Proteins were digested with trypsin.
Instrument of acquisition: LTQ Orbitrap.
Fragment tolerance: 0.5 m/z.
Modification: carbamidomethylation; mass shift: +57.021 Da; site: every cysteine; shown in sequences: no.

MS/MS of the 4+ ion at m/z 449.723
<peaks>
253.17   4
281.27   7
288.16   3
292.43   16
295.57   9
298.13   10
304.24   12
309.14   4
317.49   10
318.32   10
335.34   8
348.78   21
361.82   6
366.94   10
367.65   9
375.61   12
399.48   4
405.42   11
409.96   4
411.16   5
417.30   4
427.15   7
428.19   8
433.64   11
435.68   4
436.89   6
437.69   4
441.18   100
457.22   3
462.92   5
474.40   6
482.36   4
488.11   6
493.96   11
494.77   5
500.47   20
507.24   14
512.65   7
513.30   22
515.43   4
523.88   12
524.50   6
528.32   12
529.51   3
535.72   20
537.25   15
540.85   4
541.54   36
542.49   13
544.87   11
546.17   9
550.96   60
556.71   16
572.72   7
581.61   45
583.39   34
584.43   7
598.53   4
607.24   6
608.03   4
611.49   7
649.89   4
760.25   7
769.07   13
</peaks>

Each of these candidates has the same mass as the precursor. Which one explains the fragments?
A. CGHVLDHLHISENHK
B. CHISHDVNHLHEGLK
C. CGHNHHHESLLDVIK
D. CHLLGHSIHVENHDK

B = CHISHDVNHLHEGLK. Looking at matched b and y ions, we get 4 for A, 25 for B, 6 for C and 15 for D.

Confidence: very strong, 99%
Explained peaks: 550.96 is b9++, 581.61 is y10++, 583.39 is y5, 348.78 is y6++, 500.47 is y13+++, 292.43 is y5++, 769.07 is b13++, 375.61 is b6++, 523.88 is y9++, 405.42 is b10+++, 318.32 is b5++, 298.13 is b2, 367.65 is b9+++, 546.17 is y14+++, 584.43 is y5 iso1, 411.16 is b3, 482.36 is b8++, 649.89 is y11++